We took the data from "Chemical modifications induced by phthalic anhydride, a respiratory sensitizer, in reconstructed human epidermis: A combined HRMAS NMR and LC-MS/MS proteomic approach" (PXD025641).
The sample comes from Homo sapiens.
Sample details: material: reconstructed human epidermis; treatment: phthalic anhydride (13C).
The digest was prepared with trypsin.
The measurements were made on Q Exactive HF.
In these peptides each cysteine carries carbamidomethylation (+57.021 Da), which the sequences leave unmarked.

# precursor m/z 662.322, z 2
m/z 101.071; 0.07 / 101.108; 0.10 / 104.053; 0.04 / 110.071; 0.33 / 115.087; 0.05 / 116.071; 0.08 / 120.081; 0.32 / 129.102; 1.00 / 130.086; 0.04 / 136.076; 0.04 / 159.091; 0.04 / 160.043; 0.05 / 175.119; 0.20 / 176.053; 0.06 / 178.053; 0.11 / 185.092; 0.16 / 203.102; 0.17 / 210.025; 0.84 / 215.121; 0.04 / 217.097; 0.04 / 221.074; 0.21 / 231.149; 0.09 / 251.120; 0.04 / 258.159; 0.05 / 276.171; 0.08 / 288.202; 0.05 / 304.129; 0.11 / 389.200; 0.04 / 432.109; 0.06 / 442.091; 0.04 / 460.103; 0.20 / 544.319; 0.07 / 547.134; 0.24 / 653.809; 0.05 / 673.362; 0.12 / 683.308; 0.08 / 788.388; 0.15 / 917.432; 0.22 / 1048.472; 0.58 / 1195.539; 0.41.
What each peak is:
- Q immonium, 101.071
- a1, 101.108
- M immonium, 104.053
- F immonium, 120.081
- y1, 175.119
- b2-H2O, 258.159
- b2, 276.171
- y2, 288.202
- b3-H2O, 389.200
- y4, 544.319
- p-NH3++, 653.809
- y5, 673.362
- y6, 788.388
- y7, 917.432
- y8, 1048.472
- y9, 1195.539
Hits: {"KFMEDEQQLR": "secure, 99%"}
Mods: none
Molecular formula: C56H90N16O19S
Theoretical neutral mass: 1322.6289 Da
Organism: Homo sapiens
Precursor neutral mass: 1322.629 Da
Order not shown by the fragments: none